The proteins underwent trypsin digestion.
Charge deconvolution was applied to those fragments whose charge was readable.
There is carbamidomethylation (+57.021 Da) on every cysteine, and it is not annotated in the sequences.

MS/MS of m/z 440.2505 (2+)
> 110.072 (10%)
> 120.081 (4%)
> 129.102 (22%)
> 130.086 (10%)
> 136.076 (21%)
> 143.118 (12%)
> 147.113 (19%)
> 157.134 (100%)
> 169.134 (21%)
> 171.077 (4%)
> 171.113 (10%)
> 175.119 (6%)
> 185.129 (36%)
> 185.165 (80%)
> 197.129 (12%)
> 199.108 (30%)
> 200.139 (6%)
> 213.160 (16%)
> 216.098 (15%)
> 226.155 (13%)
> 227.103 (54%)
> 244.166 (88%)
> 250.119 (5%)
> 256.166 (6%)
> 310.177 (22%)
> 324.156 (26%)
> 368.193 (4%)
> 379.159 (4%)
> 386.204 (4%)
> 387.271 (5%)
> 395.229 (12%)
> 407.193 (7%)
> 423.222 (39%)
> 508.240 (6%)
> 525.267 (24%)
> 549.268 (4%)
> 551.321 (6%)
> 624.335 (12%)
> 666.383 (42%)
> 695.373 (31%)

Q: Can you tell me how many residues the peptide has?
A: 8 residues in total.

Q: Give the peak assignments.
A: y1 +K = 147.113; y2 +Y = 310.177; y4 +TN = 525.267; y5 +V = 624.335; y6 +A = 695.373; b2 +AL = 185.129; b3 +A = 256.166; y1-H2O = 129.102; y1-NH3 = 130.086; y3-NH3 = 407.193; y4-NH3 = 508.240; a2 = 157.134; TNY internal = 379.159; AVTN internal = 386.204; Y immonium = 136.076

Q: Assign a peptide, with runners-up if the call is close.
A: ALAVTNYK - 0.99

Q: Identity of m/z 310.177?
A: m/z 310.177 is labelled y2, which refers to the last 2 residues (YK), charge 1+.